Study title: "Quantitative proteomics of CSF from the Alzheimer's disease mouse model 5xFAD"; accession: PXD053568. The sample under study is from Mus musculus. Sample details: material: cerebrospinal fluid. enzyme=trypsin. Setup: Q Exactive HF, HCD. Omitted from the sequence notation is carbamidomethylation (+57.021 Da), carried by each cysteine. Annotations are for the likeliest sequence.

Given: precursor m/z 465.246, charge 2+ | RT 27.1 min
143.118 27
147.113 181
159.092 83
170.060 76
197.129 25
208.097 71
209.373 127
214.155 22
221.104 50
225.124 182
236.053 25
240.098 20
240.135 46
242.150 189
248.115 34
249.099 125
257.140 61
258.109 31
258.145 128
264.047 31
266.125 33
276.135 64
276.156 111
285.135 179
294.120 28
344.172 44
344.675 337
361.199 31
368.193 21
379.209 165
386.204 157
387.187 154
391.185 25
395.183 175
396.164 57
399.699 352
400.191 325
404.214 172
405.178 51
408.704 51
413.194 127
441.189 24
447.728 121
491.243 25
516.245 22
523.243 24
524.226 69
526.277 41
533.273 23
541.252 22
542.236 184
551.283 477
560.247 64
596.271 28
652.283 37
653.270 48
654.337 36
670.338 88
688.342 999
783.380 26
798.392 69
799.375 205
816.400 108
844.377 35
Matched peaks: y1 = 147.11; y2 = 276.16; y3 = 404.21; y4 = 551.28; y5 = 688.34; y5 2+ = 344.68; y6 = 816.40; y6 2+ = 408.70; b2 = 242.15; b3 = 379.21; b4 = 526.28; b5 = 654.34; b6 = 783.38; y2-H2O = 258.15; y3-H2O = 386.20; y3-NH3 = 387.19; y4-H2O = 533.27; y5-H2O = 670.34; y6-H2O = 798.39; y6-NH3 = 799.38; y6-H2O 2+ = 399.70; y6-NH3 2+ = 400.19; b2-NH3 = 225.12; b3-H2O = 361.20; a2 = 214.16; int. QE-H2O = 240.10; int. HF-CO = 257.14; int. QE = 258.11; int. QH = 266.13; int. FQ = 276.14; int. HF = 285.14; int. FQE = 405.18; int. QHF = 413.19; int. QHFQ = 541.25; int. HFQE = 542.24
Sequences that fit:
1. IQHFQEK (0.99)
Mods: none | Chemical formula: C42H64N12O12 | Calculated mass: 928.4767 Da | Source protein: Amyloid-beta precursor protein (App, P12023) | Position in protein: 432-438 | Precursor neutral mass: 928.477 Da | Cleavage: one end was not made by the enzyme | Residues whose order the peaks leave open: none